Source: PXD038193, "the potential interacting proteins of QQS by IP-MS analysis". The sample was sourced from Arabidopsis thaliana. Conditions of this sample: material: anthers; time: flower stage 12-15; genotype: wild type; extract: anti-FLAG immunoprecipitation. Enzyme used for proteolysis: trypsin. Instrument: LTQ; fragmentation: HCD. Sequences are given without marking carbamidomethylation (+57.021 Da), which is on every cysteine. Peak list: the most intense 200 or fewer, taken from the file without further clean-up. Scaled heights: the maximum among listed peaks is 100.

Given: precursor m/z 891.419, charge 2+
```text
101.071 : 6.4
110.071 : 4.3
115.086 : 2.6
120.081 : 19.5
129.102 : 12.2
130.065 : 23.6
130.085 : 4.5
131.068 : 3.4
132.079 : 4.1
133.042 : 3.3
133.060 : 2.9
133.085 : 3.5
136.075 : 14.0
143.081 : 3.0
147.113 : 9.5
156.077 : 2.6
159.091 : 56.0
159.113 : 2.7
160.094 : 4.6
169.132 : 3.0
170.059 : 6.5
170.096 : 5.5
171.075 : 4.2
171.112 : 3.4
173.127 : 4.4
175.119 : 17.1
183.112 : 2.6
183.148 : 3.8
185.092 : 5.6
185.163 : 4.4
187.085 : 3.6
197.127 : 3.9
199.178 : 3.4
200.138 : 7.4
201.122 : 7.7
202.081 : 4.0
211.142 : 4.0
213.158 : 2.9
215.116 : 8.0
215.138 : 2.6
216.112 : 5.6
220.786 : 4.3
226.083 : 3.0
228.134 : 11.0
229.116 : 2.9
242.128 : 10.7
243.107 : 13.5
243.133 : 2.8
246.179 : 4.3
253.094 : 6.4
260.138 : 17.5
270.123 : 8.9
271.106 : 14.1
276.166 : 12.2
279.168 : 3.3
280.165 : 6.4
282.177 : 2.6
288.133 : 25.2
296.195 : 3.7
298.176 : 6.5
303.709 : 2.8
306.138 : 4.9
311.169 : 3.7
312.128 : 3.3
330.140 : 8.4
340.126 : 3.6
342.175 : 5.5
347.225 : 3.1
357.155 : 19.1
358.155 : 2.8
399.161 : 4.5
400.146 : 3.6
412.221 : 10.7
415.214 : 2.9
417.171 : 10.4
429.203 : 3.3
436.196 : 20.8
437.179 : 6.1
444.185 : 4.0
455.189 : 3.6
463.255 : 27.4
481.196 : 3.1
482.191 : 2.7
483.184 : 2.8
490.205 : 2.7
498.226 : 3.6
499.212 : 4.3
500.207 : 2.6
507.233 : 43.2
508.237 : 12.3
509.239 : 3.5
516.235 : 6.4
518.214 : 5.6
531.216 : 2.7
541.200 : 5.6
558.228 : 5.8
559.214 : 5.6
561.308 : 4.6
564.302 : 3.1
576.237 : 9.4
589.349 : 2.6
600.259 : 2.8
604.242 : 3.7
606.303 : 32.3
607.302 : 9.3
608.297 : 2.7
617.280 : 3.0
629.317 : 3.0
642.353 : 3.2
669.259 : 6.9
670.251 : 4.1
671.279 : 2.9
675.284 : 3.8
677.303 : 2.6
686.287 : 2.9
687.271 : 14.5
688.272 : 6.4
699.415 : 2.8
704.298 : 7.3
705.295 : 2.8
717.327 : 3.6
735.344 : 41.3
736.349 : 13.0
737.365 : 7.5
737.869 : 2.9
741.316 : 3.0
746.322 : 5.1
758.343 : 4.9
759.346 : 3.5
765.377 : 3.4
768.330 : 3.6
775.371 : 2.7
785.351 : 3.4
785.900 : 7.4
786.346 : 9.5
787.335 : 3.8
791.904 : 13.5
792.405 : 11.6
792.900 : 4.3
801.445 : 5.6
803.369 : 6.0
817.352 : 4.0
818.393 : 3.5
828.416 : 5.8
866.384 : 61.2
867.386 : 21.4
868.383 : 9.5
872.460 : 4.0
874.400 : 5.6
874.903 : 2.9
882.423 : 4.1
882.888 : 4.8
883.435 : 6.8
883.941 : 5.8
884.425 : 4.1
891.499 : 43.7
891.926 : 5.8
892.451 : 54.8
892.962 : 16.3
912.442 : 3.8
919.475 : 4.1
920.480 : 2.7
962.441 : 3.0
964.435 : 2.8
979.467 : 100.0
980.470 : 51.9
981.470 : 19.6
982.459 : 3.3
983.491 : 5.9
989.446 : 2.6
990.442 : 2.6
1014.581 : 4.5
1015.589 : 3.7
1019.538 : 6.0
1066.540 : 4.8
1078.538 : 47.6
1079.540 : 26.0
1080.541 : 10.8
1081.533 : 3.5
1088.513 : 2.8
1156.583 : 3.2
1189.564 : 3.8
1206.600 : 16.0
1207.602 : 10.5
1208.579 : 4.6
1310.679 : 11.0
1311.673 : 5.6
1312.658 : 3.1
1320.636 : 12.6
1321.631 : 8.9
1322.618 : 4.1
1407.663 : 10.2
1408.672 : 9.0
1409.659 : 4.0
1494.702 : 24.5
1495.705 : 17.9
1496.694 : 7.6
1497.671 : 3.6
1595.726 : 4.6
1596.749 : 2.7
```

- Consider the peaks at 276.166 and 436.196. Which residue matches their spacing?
  Observed difference: 160.030. Matching residue: cysteine (C) with carbamidomethylation. Residue mass: 160.031.

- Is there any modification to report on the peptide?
  Modifications to report: none.

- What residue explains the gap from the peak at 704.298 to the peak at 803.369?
  The separation is 99.071, consistent with valine (V) at residue mass 99.068.

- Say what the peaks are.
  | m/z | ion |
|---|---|
| 175.119 | y1 |
| 276.166 | y2 |
| 436.196 | y3 |
| 507.233 | y4 |
| 606.303 | y5 |
| 735.344 | y6 |
| 866.384 | y7 |
| 979.467 | y8 |
| 1078.538 | y9 |
| 1206.600 | y10 |
| 1320.636 | y11 |
| 1407.663 | y12 |
| 1494.702 | y13 |
| 288.133 | b2 |
| 576.237 | b5 |
| 704.298 | b6 |
| 803.369 | b7 |
| 490.205 | y4-NH3 |
| 717.327 | y6-H2O |
| 962.441 | y8-NH3 |
| 1189.564 | y10-NH3 |
| 270.123 | b2-H2O |
| 357.155 | b3-H2O |
| 444.185 | b4-H2O |
| 558.228 | b5-H2O |
| 559.214 | b5-NH3 |
| 686.287 | b6-H2O |
| 687.271 | b6-NH3 |
| 785.351 | b7-H2O |
| 786.346 | b7-NH3 |
| 260.138 | a2 |
| 775.371 | a7 |
| 171.112 | int VA |
| 185.163 | int VL-CO |
| 200.138 | int QV-CO |
| 201.122 | int EV-CO |
| 202.081 | int SN |
| 213.158 | int VL |
| 228.134 | int QV |
| 229.116 | int EV |
| 243.107 | int NQ |
| 312.128 | int SNQ-H2O |
| 330.140 | int SNQ |
| 342.175 | int NQV |
| 417.171 | int SSNQ |
| 101.071 | Imm-Q |
| 133.042 | Imm-C(cam) |
| 159.091 | Imm-W |
| 160.094 | Imm-W 13C |
| 358.155 | b3-H2O 13C |
| 508.237 | y4 13C |
| 509.239 | y4 13C2 |
| 607.302 | y5 13C |
| 688.272 | b6-NH3 13C |
| 705.295 | b6 13C |
| 736.349 | y6 13C |
| 867.386 | y7 13C |
| 868.383 | y7 13C2 |
| 980.470 | y8 13C |
| 981.470 | y8 13C2 |
| 1079.540 | y9 13C |
| 1080.541 | y9 13C2 |
| 1207.602 | y10 13C |
| 1321.631 | y11 13C |
| 1408.672 | y12 13C |
| 1495.705 | y13 13C |

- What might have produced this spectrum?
  WTSSNQVLMEVACTR
Assignment confidence: almost certain, 99%
Other candidates: none found

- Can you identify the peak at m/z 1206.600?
  What appears at m/z 1206.600 is y10, namely the last 10 residues (QVLMEVACTR), charge 1+.

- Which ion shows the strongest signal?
  mz=979.467; ion=y8; description=the last 8 residues (LMEVACTR), charge 1+

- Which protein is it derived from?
  Annexin D1 (ANN1, Q9SYT0), residues 99 to 113.